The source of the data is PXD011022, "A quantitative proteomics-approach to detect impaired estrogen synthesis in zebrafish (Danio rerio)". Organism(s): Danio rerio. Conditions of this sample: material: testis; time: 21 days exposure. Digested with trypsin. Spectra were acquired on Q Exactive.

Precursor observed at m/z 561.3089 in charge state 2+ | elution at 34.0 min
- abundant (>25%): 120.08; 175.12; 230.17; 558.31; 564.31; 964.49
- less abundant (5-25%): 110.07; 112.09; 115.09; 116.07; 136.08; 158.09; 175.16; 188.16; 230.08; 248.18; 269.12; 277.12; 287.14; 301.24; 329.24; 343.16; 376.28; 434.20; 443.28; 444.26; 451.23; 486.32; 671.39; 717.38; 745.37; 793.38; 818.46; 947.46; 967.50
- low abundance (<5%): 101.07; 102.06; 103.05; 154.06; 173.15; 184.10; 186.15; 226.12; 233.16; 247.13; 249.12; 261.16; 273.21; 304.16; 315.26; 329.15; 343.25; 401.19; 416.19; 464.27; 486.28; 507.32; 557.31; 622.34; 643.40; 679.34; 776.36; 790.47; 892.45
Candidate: (+229.16)-VNDIFER [99%]
PTMs: a TMT 6/10/11-plex tag on the N-terminus | Elemental formula: C47[13C]4H81N12[15N]O15 | Error: -4.2 ppm | Share of listed intensity explained: 67% | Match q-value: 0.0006 | Measured neutral mass: 1120.603 Da | Specificity: one end was not made by the enzyme
Interpreted peaks: [(175.12, "y1 +R"), (304.16, "y2 +E"), (451.23, "y3 +F"), (564.31, "y4 +I"), (679.34, "y5 +D"), (793.38, "y6 +N"), (329.24, "b1 +(+229.16)-V"), (443.28, "b2 +N"), (558.31, "b3 +D"), (671.39, "b4 +I"), (818.46, "b5 +F"), (158.09, "y1-NH3"), (287.14, "y2-NH3"), (434.20, "y3-NH3"), (776.36, "y6-NH3"), (301.24, "a1"), (643.40, "a4"), (790.47, "a5"), (230.08, "internal-ND"), (233.16, "internal-IF-CO"), (249.12, "internal-FE-CO"), (261.16, "internal-IF"), (277.12, "internal-FE"), (343.16, "internal-NDI"), (102.06, "Imm-E"), (112.09, "Imm-R-NH3"), (120.08, "Imm-F"), (230.17, "cleaved tag")]